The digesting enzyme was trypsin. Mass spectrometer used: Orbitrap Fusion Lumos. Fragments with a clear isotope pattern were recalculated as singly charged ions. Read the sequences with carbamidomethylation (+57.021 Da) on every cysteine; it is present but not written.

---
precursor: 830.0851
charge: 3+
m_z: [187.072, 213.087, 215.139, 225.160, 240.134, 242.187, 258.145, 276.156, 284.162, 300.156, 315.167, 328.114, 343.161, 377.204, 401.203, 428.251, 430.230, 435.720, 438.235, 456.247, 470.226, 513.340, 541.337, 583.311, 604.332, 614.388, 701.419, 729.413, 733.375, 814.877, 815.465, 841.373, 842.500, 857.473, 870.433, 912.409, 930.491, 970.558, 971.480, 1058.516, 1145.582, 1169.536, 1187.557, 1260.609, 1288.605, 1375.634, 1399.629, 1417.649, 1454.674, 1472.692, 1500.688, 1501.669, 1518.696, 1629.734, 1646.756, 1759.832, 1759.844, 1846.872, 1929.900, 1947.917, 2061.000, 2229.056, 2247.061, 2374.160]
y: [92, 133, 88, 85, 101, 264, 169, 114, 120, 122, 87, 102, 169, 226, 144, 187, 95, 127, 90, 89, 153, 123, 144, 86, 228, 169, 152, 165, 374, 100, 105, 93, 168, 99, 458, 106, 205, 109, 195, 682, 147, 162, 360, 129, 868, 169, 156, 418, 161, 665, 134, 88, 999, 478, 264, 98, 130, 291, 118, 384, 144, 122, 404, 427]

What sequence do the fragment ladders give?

From precursor m/z 830.0851 and charge 3+, the neutral mass comes to 2487.233 Da.

Beginning at water plus a proton (19.018), read the y ions from the C-terminus:
y2 276.156: +257.138 = a gap that could be E + K, or R + T
y3 377.204: +101.048 = T
y5 604.332: +227.128 = a gap that could be A + R, or L/I + N, or Q + V
y6 733.375: +129.043 = E
y7 870.433: +137.058 = H
y8 971.480: +101.047 = T
y9 1058.516: +87.036 = S
y10 1187.557: +129.041 = E
y11 1288.605: +101.048 = T
y12 1417.649: +129.044 = E
y13 1518.696: +101.047 = T
y14 1646.756: +128.060 = Q
y15 1759.832: +113.076 = L/I
y16 1846.872: +87.040 = S
y17 1947.917: +101.045 = T
y18 2061.000: +113.083 = L/I
y? 2247.061: +186.061 = a gap that could be W, or A + D, or E + G
Gap from the last y ion to MH+: 241.18 = a gap that could be K + L/I

With a proton (1.007) as the starting point, the b ladder from the N-terminus reads:
b2 242.187: +241.180 = a gap that could be K + L/I
b? 428.251: +186.064 = a gap that could be W, or A + D, or E + G
b? 541.337: +113.086 = L/I
b? 729.413: +188.076 = a gap that could be G + M, or S + T
b? 842.500: +113.087 = L/I
b? 970.558: +128.058 = Q

These singly charged ions give only part of the sequence: [241.180 Da][186.064 Da]LTSLQTETESTHE[227.128 Da]T[257.138 Da]. Read L as L or I.

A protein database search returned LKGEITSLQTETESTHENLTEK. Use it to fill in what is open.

241.180 = LK (calculated 241.179)
186.064 = GE (calculated 186.064)
227.128 = NL (calculated 227.127)
257.138 = EK (calculated 257.138)
Its calculated mass is 2487.234 Da, and the precursor gives 2487.233.

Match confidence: 99%
Fragment ions: {"187.072": "int. GE", "215.139": "int. IT", "225.160": "b2-NH3", "242.187": "b2", "258.145": "y2-H2O", "276.156": "y2", "300.156": "int. GEI", "315.167": "int. KGE", "377.204": "y3", "401.203": "int. GEIT", "428.251": "b4", "430.230": "int. TSLQ", "435.720": "y7 2+", "513.340": "a5", "541.337": "b5", "604.332": "y5", "701.419": "a7", "729.413": "b7", "733.375": "y6", "814.877": "y14-H2O 2+", "842.500": "b8", "870.433": "y7", "970.558": "b9", "971.480": "y8", "1058.516": "y9", "1169.536": "y10-H2O", "1187.557": "y10", "1288.605": "y11", "1399.629": "y12-H2O", "1417.649": "y12", "1500.688": "y13-H2O", "1501.669": "y13-NH3", "1518.696": "y13", "1629.734": "y14-NH3", "1646.756": "y14", "1759.832": "y15", "1846.872": "y16", "1929.900": "y17-H2O", "1947.917": "y17", "2061.000": "y18", "2229.056": "y20-H2O", "2247.061": "y20"}